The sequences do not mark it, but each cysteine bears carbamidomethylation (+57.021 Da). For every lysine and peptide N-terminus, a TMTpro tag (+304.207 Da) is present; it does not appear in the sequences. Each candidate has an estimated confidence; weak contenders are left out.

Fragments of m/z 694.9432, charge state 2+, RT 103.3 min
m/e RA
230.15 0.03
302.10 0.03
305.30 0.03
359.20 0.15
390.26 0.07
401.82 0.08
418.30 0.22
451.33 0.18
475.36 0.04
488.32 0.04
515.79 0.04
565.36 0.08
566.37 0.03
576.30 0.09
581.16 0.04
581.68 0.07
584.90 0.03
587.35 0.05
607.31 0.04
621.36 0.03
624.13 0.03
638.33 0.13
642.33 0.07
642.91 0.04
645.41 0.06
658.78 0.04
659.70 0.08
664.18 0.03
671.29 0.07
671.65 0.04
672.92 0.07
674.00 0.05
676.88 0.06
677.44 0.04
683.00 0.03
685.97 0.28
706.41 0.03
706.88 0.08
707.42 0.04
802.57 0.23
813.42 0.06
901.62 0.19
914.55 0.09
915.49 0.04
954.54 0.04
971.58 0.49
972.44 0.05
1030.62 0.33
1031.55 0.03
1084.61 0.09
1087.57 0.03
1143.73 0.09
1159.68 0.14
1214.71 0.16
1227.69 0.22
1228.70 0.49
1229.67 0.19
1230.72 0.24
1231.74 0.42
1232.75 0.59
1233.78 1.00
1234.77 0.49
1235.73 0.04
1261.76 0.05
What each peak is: 359.20 y(3) +LAR, 488.32 y(4) +E, 587.35 y(5) +V, 813.42 y(7) +LL, 914.55 y(8) +T, 971.58 y(9) +G, 418.30 b(1) +L, 475.36 b(2) +G, 576.30 b(3) +T, 802.57 b(5) +LL, 901.62 b(6) +V, 1030.62 b(7) +E, 1143.73 b(8) +L, 1214.71 b(9) +A, 954.54 y(9)-17, 390.26 a(1), 685.97 precursor-18(2+), 915.49 y(8)+i, 972.44 y(9)+i, 1031.55 b(7)+i
Sequences that fit:
1) LGTLLVELAR: 0.99
PTMs: only the fixed ones | Formula: C57[13C]7H114N14[15N]2O17 | Monoisotopic mass: 1387.8723 Da | Precursor mass error: -0.4 ppm | Share of listed intensity explained: 32% | Bonds covered: 8 of 9 | Precursor neutral mass: 1387.872 Da

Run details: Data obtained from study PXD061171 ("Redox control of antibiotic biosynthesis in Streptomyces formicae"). The sample material stems from Streptomyces formicae. Recorded for this sample: material: whole-cell biomass; medium: SFM agar; time: 5 days growth. Enzyme: trypsin. MS2 spectra: CID, acquired on Orbitrap Eclipse. MS2 resolution: low (0.5 m/z tolerance).